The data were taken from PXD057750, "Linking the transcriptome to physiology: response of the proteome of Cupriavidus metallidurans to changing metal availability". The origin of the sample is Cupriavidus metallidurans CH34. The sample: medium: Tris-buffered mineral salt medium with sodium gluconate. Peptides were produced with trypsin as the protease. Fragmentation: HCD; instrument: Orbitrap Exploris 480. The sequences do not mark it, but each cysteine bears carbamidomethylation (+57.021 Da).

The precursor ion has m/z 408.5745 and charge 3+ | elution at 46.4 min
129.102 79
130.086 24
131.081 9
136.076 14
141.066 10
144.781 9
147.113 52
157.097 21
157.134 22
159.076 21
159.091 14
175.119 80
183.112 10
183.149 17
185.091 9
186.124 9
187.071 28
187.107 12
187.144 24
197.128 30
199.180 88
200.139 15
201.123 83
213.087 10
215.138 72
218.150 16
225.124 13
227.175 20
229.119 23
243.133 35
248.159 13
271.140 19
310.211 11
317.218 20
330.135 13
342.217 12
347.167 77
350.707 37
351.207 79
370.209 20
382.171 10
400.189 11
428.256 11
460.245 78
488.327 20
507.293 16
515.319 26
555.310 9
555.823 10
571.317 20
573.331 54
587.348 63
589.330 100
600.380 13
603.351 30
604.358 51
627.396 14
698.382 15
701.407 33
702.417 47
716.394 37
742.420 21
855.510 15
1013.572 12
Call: LPSALDNRPLK [0.90]
Mods: none; Chemical formula: C54H94N16O16; Calculated monoisotopic mass: 1222.7034 Da; Precursor mass error: -1.4 ppm; Explained intensity: 19%; Backbone bonds with an ion: 6 of 10; Order taken from the database: S3-A4, N7-L10
Marked peaks:
147.113,y1
627.396,y5
742.420,y6
855.510,y7
428.256,y7++
1013.572,y9
507.293,y9++
555.823,y10++
129.102,y1-H2O
130.086,y1-NH3
351.207,b4-H2O
183.149,a2